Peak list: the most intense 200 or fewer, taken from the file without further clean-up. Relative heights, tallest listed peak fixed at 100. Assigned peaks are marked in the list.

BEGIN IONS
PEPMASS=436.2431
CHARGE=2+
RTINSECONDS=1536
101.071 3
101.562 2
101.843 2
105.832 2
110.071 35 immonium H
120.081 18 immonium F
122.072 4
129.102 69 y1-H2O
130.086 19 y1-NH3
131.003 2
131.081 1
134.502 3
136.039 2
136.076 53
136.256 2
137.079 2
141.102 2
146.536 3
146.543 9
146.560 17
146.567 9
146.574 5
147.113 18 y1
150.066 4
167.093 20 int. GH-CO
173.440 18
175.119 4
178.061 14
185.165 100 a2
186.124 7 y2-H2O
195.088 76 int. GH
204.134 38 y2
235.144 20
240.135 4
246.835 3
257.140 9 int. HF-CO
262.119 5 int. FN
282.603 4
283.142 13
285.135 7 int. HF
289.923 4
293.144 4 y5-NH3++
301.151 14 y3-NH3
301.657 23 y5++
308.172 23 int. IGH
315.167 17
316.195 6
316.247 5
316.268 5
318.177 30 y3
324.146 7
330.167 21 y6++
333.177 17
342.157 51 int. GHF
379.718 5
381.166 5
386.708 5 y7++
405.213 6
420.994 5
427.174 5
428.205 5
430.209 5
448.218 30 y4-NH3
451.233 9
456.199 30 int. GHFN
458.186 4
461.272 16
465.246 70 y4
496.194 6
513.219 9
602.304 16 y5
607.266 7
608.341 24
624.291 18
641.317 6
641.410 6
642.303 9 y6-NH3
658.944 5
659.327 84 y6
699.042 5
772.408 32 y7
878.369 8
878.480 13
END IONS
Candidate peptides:
1. VIGHFNGK	99%
PTMs: none
Error: +0.5 ppm
Explained intensity: 66%
Cleavages seen: 7 of 7
Protein match: RNA-binding motif, single-stranded-interacting protein 1 (RBMS1, P29558)
Location: 197-204
Observed mass: 870.472 Da
Stretches of unproven order: none

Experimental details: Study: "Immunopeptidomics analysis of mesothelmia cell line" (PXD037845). Organism of origin: Homo sapiens. The peptides were measured without protease digestion. Run on Orbitrap Fusion.